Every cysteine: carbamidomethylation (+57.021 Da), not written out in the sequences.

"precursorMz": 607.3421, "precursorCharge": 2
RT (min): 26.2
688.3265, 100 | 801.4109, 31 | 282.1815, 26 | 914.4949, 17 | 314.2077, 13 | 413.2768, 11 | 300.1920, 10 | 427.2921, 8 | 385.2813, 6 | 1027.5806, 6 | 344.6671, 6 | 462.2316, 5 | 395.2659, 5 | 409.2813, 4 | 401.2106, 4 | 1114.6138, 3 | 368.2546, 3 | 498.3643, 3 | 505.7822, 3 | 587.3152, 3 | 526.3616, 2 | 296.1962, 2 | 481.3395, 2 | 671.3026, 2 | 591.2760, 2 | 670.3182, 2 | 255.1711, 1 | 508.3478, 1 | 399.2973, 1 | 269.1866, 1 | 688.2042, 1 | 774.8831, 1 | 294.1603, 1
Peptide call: VSLLLPEGTER
Confidence in the match: near certain
Lower-ranked matches: none found
Mods: none; Chemical formula: C53H92N14O18; Precursor mass error: -1.4 ppm; Matched intensity: 94%; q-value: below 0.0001; Measured neutral mass: 1212.670 Da
Peak labels: y6 at 688.33 | y7 at 801.41 | b3-H2O at 282.18 | y8 at 914.49 | SLL internal at 314.21 | b4 at 413.28 | b3 at 300.19 | SLLL internal at 427.29 | a4 at 385.28 | y9 at 1027.58 | y6²⁺ at 344.67 | y4 at 462.23 | b4-H2O at 395.27 | y7²⁺ at 401.21 | y10 at 1114.61 | a5 at 498.36 | y9-NH3²⁺ at 505.78 | b5 at 526.36 | SLL-H2O internal at 296.20 | y6-NH3 at 671.30 | y5 at 591.28 | y6-H2O at 670.32 | b5-H2O at 508.35

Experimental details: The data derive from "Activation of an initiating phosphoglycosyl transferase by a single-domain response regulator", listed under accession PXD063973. The sample under study is from Myxococcus xanthus DK 1622. Sample details: strain: DK1622 background; material: cells. enzyme=trypsin. Data were collected with HCD fragmentation on Orbitrap Exploris 480.